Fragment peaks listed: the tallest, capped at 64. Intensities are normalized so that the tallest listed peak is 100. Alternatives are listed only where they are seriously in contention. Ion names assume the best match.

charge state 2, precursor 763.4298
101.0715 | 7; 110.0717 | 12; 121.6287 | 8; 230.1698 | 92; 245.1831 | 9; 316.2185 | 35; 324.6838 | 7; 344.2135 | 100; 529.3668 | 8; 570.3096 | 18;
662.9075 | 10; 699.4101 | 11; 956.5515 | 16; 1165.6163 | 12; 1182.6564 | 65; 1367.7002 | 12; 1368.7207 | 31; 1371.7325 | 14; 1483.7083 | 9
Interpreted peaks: 245.18 y2 +LL | 699.41 y7 | 956.55 y9 +TR | 1182.66 y11 +PE | 344.21 b1 +[+229.1629]-N | 570.31 b3 +PE | 1165.62 y11-17 | 316.22 a1 | 101.07 imm. Q | 230.17 cleaved tag
Putative IDs:
- [+229.1629]-NPETRPSAAQLL (70%)
- something else (30%)

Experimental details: The sample under study is from Homo sapiens. Digestion of the proteins employed trypsin.